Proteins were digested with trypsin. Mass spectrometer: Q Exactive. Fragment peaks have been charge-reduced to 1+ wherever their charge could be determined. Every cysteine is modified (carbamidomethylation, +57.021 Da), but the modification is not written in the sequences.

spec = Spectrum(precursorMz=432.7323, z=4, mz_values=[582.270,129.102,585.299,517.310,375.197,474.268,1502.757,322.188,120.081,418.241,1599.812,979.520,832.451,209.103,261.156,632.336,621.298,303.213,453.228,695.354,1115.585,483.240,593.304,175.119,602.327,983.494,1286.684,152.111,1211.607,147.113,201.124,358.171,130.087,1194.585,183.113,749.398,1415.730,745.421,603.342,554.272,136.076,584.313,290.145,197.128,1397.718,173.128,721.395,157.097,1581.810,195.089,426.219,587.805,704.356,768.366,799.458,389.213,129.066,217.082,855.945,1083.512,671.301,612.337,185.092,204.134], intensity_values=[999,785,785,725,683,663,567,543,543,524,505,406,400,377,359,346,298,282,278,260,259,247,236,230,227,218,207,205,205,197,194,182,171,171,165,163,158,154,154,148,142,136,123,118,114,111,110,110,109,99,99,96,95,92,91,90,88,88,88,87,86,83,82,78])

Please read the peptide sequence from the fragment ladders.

Precursor at m/z 432.7323 and 4+, hence neutral mass 1726.900 Da.

y series, C-terminal end first, starting from the mass of water plus a proton (19.018):
y1 147.113: +128.095 = K
y2 303.213: +156.100 = R
y3 418.241: +115.028 = D
y4 517.310: +99.069 = V
y5 632.336: +115.026 = D
y6 745.421: +113.085 = L/I
y7 832.451: +87.030 = S
y8 979.520: +147.069 = F
y ion 1286.684: +307.164 = a gap, not read here
y ion 1415.730: +129.046 = E
y ion 1502.757: +87.027 = S
y ion 1599.812: +97.055 = P
Last y -> MH+ (whole peptide): 128.10 = K

b ions in order from the N-terminus, measured from a proton (1.007):
b ion 612.337: +611.330 = a gap, not read here
b ion 749.398: +137.061 = H
b ion 983.494: +234.096 = a gap, perhaps A + Y, or F + S, or H + P
b ion 1211.607: +228.113 = a gap, perhaps D + L/I, or E + V, or M + P
b ion 1581.810: +370.203 = a gap, not read here
Interval from the last b ion to the full peptide (MH+ less H2O): 128.09 = K

The complement of y 1286.684 lies 170.11 from b 612.337: a gap, perhaps A + V, or G + L/I

Partial sequence: KPSE[170.11]HFSLDVDRK. L = Leu or Ile.

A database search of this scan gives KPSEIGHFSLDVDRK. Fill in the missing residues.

- IG: calculated 170.106, observed 170.11
The whole peptide comes to 1726.900 Da, against 1726.900 measured.

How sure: 0.99
Identified fragments:
147.113  y1
303.213  y2
152.111  y2 2+
418.241  y3
517.310  y4
632.336  y5
745.421  y6
832.451  y7
979.520  y8
1286.684  y11
1415.730  y12
1502.757  y13
1599.812  y14
157.097  b3 2+
612.337  b6
749.398  b7
375.197  b7 2+
983.494  b9
1211.607  b11
1581.810  b14
129.102  y1-H2O
130.087  y1-NH3
1397.718  y12-H2O
1194.585  b11-NH3
721.395  a7
173.128  int SL-CO
183.113  int SL-H2O
185.092  int PS
195.089  int GH
201.124  int SL
217.082  int SE
621.298  int PSEIGH
120.081  imm F